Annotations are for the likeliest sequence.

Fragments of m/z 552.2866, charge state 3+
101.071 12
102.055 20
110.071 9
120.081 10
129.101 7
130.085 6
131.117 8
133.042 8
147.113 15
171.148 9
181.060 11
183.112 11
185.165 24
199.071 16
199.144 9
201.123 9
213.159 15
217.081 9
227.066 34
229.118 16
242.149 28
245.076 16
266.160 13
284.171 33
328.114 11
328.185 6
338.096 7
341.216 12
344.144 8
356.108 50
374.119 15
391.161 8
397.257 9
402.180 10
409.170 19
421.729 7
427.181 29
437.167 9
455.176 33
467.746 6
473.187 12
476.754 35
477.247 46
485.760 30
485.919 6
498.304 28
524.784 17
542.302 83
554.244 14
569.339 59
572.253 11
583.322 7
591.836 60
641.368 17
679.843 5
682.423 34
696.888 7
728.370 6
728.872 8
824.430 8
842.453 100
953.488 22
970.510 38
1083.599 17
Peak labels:
- Q immonium, 101.071
- a1, 102.055
- H immonium, 110.071
- y1-H2O, 129.101
- y1-NH3, 130.085
- C(cam) immonium, 133.042
- y1, 147.113
- VV-CO internal, 171.148
- VL-CO internal, 185.165
- VV internal, 199.144
- EV-CO internal, 201.123
- VL internal, 213.159
- a2, 217.081
- b2-H2O, 227.066
- EV internal, 229.118
- LQ internal, 242.149
- b2, 245.076
- y2-H2O, 266.160
- y2, 284.171
- EVV internal, 328.185
- VLQ internal, 341.216
- DEV internal, 344.144
- b3-H2O, 356.108
- b3, 374.119
- y3, 397.257
- LQC[+57.0215] internal, 402.180
- y7++, 421.729
- b4-H2O, 455.176
- b4, 473.187
- y8-H2O++, 476.754
- y8-NH3++, 477.247
- y8++, 485.760
- y4, 498.304
- y9++, 542.302
- b5-H2O, 554.244
- y5, 569.339
- b5, 572.253
- y10-NH3++, 583.322
- y10++, 591.836
- y11++, 641.368
- y6, 682.423
- y12-H2O++, 696.888
- y7, 842.453
- y8-NH3, 953.488
- y8, 970.510
- y9, 1083.599
Proposed peptide: EDEVVLQC[+57.0215]IATIHK
Conf.: 0.99
Modifications: carbamidomethylation on C8; Molecular formula: C71H119N19O24S; Precursor mass error: -1.0 ppm; Intensity explained: 84%; Backbone bonds with an ion: 12 of 13; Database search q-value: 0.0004; Neutral mass: 1653.838 Da

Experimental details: Instrument: Orbitrap Fusion ETD, HCD. Material: synthetic peptides.